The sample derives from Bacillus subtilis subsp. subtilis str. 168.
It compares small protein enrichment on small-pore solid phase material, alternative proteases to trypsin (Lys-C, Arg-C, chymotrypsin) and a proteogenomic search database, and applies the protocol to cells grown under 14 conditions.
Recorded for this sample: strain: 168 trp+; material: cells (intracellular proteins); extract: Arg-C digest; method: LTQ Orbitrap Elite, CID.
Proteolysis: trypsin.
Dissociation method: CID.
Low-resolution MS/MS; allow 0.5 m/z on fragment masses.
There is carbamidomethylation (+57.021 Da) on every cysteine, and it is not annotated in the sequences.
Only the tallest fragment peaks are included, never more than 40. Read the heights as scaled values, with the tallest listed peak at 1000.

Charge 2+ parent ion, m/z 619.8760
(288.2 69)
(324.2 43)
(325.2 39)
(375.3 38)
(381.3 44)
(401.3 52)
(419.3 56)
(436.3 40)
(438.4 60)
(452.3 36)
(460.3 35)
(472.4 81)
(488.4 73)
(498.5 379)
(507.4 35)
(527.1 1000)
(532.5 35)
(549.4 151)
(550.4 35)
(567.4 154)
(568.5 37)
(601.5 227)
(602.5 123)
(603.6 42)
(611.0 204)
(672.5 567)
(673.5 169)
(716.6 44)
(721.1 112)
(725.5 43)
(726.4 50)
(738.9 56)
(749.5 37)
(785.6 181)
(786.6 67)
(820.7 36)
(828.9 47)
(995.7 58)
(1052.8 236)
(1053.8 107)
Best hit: SVGPLLAEAIIR [secure, 99%]
PTMs: none | Elemental formula: C56H99N15O16 | Calculated mass: 1237.7394 Da | Precursor error: -1.6 ppm | Matched intensity: 80% | Bond coverage: 8 of 11 | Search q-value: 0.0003 | From protein: Ribose-phosphate pyrophosphokinase (prs, P14193) | Residues: 294-305 | Taxon: Bacillus subtilis | Observed mass: 1237.737 Da
Interpreted peaks: [(288.2, "y2"), (401.3, "y3"), (472.4, "y4"), (601.5, "y5"), (672.5, "y6"), (785.6, "y7"), (995.7, "y9"), (498.5, "y9(2+)"), (1052.8, "y10"), (527.1, "y10(2+)"), (567.4, "b6"), (324.2, "b4-17"), (436.3, "b5-18"), (549.4, "b6-18"), (749.5, "b8-18"), (820.7, "b9-18"), (611.0, "parent-18(2+)"), (550.4, "b6-18 iso1"), (568.5, "b6 iso1"), (673.5, "y6 iso1"), (786.6, "y7 iso1"), (1053.8, "y10 iso1")]